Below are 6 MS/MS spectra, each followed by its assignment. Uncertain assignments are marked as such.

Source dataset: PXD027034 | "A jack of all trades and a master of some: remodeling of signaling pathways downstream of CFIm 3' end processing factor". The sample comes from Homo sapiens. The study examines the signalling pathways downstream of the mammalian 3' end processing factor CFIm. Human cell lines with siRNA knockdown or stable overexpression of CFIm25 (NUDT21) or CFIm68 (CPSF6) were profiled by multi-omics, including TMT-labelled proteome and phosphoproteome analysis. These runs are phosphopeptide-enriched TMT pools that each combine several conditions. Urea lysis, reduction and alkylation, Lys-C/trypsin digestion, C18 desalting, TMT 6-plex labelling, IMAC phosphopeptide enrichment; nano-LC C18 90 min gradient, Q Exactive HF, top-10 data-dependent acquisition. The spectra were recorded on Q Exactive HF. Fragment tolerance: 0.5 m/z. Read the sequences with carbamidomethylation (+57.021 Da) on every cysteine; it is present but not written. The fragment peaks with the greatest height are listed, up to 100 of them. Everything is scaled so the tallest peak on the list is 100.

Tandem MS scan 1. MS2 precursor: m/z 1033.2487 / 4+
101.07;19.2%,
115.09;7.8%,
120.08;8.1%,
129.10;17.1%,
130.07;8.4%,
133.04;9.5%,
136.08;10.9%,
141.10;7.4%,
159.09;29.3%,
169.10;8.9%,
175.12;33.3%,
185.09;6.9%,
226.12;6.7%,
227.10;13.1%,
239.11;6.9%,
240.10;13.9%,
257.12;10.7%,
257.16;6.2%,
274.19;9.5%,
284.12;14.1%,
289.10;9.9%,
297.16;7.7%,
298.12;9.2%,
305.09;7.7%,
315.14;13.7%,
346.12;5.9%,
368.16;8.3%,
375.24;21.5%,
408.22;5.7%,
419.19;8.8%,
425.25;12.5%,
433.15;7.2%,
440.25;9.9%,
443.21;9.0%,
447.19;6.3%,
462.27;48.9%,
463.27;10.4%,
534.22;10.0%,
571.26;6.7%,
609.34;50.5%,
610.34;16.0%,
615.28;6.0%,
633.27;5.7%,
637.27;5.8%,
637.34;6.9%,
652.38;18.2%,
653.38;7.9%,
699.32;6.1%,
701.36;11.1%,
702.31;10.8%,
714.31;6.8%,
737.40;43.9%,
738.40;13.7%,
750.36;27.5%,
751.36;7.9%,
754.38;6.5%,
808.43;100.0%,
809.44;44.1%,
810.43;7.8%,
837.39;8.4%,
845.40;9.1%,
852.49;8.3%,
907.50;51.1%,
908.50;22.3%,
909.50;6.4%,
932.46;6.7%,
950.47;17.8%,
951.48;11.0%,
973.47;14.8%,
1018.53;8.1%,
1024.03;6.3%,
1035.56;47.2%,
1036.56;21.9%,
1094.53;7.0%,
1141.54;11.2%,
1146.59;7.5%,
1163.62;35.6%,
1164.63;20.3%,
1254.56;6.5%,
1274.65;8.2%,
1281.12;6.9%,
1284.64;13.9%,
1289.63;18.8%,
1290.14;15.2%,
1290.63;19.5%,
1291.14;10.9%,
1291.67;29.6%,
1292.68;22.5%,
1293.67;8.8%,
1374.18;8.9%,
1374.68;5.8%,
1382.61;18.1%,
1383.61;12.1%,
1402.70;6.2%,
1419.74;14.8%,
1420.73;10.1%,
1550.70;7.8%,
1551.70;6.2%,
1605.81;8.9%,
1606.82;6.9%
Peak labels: nothing assigned
Putative peptide: no reliable match

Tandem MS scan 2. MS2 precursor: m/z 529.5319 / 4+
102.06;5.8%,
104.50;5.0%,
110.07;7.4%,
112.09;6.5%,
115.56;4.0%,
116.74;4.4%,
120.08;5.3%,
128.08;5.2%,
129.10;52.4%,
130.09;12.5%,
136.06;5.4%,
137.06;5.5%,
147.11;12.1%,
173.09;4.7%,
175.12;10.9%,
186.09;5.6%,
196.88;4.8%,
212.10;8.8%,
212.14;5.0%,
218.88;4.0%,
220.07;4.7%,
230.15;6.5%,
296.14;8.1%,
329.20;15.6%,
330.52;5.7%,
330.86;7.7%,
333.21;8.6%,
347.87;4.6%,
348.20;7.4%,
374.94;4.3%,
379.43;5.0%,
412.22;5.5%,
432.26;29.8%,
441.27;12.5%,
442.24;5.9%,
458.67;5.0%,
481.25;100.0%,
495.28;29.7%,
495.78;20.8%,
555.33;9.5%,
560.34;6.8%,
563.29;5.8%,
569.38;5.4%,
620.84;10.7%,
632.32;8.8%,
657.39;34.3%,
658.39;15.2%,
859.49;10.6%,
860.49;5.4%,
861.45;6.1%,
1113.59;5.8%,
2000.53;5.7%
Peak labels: nothing assigned
Putative peptide: no peptide assigned

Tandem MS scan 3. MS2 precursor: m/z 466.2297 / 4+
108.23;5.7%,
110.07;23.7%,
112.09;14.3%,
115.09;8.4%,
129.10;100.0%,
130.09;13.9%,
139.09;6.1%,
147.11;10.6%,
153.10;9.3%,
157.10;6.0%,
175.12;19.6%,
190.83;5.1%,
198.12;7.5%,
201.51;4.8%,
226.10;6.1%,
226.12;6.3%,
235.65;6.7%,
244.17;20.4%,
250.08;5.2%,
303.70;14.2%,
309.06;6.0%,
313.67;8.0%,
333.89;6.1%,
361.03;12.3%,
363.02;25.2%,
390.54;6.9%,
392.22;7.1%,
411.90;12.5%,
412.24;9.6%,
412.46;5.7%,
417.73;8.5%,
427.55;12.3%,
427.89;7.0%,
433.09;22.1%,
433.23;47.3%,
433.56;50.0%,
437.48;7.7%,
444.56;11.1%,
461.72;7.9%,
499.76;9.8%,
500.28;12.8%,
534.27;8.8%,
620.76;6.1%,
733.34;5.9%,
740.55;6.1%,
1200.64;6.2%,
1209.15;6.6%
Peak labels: nothing assigned
Putative peptide: no peptide assigned

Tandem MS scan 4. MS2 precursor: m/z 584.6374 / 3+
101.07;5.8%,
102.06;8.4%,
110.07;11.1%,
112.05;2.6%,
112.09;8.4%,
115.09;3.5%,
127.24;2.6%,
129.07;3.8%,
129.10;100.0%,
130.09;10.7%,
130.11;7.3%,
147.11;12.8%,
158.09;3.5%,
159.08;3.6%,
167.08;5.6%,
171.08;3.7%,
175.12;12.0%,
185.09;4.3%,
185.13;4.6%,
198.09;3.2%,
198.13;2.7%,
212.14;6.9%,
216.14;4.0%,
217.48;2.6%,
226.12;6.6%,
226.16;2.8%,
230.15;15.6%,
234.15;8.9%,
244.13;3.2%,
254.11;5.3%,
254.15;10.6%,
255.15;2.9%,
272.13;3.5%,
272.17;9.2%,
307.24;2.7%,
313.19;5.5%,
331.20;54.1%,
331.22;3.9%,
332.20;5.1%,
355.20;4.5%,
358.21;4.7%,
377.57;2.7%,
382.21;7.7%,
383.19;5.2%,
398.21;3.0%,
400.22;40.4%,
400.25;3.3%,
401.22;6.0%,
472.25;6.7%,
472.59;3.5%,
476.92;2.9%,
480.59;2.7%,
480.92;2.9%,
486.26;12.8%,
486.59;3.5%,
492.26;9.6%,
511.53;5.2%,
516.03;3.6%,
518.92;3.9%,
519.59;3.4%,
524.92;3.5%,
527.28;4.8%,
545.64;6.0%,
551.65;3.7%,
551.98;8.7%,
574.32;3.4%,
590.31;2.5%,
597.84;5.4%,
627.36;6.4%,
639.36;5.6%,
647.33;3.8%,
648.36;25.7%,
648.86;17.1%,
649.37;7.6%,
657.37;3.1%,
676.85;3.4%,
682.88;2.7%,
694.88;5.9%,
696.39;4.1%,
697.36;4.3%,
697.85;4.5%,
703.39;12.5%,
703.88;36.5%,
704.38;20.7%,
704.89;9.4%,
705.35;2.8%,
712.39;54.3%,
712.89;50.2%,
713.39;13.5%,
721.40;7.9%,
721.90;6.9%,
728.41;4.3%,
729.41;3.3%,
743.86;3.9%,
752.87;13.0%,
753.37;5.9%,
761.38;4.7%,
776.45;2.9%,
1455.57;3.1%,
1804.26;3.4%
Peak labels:
147.11: y1
527.28: y8++
697.36: y11++
230.15: b2
703.39: b11++
129.10: y1-H2O
272.17: y5-H3PO4++
721.40: y6-NH3
648.86: y11-H3PO4++
712.89: y12-H3PO4++
752.87: y12-H2O++
212.14: b2-H2O
331.20: a3
551.98: precursor-H3PO4+++
159.08: immonium W
Putative peptide: TKEVLQEWPLT(+79.97)TVK - favoured, 80%; or TKEVLQEWPLTT(+79.97)VK - outside chance, 20%
Same sequence; the site is what is uncertain.
Protein match: Talin-2 (TLN2, Q9Y4G6)

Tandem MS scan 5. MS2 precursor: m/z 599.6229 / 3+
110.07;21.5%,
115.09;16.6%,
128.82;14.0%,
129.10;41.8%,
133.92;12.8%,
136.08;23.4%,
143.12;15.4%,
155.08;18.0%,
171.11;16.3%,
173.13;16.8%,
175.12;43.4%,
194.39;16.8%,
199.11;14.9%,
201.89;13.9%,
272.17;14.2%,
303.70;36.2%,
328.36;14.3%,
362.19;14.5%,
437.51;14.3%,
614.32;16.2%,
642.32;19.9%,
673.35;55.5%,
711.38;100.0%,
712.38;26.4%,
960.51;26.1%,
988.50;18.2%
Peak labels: nothing assigned
Putative peptide: no reliable match

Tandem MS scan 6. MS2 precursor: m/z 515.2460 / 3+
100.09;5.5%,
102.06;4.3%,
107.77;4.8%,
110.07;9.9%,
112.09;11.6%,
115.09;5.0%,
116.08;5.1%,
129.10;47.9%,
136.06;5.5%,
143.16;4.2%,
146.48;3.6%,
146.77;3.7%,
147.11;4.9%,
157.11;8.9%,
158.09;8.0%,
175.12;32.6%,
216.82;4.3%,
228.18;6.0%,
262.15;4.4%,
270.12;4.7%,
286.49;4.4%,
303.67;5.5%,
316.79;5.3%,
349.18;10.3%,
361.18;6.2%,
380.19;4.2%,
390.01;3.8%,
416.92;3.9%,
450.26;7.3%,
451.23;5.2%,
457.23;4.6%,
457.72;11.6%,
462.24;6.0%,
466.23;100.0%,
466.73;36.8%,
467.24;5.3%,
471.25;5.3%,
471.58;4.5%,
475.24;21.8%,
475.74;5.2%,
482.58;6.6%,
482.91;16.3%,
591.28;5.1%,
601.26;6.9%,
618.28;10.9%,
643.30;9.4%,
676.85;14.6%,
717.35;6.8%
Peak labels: nothing assigned
Putative peptide: no reliable match